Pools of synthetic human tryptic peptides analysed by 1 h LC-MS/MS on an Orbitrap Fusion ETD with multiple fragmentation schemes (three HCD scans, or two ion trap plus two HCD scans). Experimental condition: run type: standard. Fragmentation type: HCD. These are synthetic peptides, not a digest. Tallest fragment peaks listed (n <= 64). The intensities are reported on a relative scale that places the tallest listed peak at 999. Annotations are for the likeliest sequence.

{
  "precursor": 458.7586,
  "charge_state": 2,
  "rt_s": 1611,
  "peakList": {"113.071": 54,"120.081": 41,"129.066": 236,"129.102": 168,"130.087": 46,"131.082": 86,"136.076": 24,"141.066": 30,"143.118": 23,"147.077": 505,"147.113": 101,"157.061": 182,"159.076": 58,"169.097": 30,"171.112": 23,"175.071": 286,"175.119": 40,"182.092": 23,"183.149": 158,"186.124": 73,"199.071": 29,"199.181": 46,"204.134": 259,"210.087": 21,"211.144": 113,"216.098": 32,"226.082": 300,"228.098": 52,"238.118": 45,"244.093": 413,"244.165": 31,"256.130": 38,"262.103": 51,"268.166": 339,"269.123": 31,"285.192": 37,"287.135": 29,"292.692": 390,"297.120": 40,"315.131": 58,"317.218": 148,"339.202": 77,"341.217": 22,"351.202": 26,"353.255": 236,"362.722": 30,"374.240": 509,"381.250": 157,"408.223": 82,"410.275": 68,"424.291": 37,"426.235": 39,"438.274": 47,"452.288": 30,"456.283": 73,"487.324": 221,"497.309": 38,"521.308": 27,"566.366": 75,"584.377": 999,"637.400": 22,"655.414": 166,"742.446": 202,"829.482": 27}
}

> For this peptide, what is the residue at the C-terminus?
Lysine, i.e. K.

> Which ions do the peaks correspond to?
y1 +K = 147.113; y2 +G = 204.134; y3 +L = 317.218; y4 +G = 374.240; y5 +L = 487.324; y5(2+) = 244.165; y6 +P = 584.377; y6(2+) = 292.692; y7 +A = 655.414; y8 +S = 742.446; y9 +S = 829.482; b2 +SS = 175.071; b3 +S = 262.103; y1-H2O = 129.102; y1-NH3 = 130.087; y2-H2O = 186.124; y8-H2O(2+) = 362.722; b2-H2O = 157.061; b3-H2O = 244.093; b4-H2O = 315.131; a2 = 147.077; int SA-CO = 131.082; int SA-H2O = 141.066; int LG-CO = 143.118; int SA = 159.076; int AP = 169.097; int LG = 171.112; int PL-CO = 183.149; int PL = 211.144; int SAP-H2O = 238.118; int SAP = 256.130; int PLG = 268.166; int APLG = 339.202; int LGLG = 341.217; int PLGL = 381.250; int PLGLG = 438.274

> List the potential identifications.
#1 SSSAPLGLGK (99%)

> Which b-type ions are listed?
b2 and b3.

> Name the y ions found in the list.
y1, y2, y3, y4, y5, y6, y7, y8 and y9.